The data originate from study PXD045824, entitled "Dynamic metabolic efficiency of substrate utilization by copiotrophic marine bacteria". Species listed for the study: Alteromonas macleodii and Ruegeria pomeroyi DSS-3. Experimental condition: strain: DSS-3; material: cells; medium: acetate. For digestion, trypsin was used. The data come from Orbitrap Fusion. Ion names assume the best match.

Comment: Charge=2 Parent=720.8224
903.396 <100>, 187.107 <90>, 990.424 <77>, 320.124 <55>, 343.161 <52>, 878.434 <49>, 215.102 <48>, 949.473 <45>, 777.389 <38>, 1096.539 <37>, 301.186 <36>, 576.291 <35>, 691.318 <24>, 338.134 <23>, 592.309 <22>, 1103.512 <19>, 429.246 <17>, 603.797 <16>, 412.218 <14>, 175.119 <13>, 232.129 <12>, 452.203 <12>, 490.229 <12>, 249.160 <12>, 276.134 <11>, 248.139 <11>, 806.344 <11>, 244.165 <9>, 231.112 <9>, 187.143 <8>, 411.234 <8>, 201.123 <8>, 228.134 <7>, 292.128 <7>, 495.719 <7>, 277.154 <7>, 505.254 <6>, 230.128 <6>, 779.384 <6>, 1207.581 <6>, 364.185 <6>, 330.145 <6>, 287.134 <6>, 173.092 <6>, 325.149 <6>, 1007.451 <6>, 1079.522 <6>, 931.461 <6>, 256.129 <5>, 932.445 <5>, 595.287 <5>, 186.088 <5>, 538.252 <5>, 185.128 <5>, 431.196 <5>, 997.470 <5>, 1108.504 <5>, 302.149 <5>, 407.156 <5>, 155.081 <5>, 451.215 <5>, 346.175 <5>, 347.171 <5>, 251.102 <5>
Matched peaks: 175.119 is y1 +R, 505.254 is y4 +AQM, 576.291 is y5 +A, 691.318 is y6 +D, 806.344 is y7 +D, 903.396 is y8 +P, 452.203 is y8 2+, 990.424 is y9 +S, 495.719 is y9 2+, 1103.512 is y10 +L, 338.134 is b3 +SSY, 451.215 is b4 +L, 538.252 is b5 +S, 320.124 is b3-H2O, 346.175 is int(SYL-H2O), 364.185 is int(SYL)
Best hit: SSYLSPDDAAQMR
Assignment confidence: confident
Other candidates: nothing close
Modifications: none
Chemical formula: C59H93N17O23S
Theoretical neutral mass: 1439.6351 Da
Explained intensity: 36%
Protein match: Carboxyl-terminal protease family protein (SPO3812, Q5LLV9)
Protein's organism: Ruegeria pomeroyi
Observed mass: 1439.630 Da
Specificity: one end was not made by the enzyme
Stretches of unproven order: S1-Y3, A10-M12